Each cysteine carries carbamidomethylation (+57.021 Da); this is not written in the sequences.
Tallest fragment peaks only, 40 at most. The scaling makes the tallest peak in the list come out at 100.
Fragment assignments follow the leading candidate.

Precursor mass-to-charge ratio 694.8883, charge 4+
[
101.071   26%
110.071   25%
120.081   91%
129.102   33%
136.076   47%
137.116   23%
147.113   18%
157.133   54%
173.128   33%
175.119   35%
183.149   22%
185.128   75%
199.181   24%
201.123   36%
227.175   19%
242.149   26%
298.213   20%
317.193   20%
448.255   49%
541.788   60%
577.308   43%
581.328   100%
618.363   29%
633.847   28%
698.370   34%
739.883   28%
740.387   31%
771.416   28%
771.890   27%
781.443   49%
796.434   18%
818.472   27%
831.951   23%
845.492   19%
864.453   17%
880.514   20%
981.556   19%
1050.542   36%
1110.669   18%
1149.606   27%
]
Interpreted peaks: 175.119 = y1 +R, 317.193 = y3 +AA, 541.788 = y11++, 577.308 = y12++ +A, 633.847 = y13++ +L, 698.370 = y14++ +E, 771.890 = y15++ +M[Oxidation], 185.128 = b2 +AL, 298.213 = b3 +L, 157.133 = a2, 242.149 = LAG internal, 101.071 = imm. Q
Suggested sequence: ALLAGQAALLQALM[Oxidation]ELAPASAPARDAAR - strong
PTMs: oxidation on M14
Theoretical neutral mass: 2775.5065 Da
Error: +6.3 ppm
Share of listed intensity explained: 33%
Taxon: Homo sapiens

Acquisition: In terms of species, the sample is from Homo sapiens. Experimental condition: material: breast tumour tissue (FFPE) spiked with super-SILAC mix. Peptides were generated by digestion with trypsin. MS/MS fragmentation: HCD.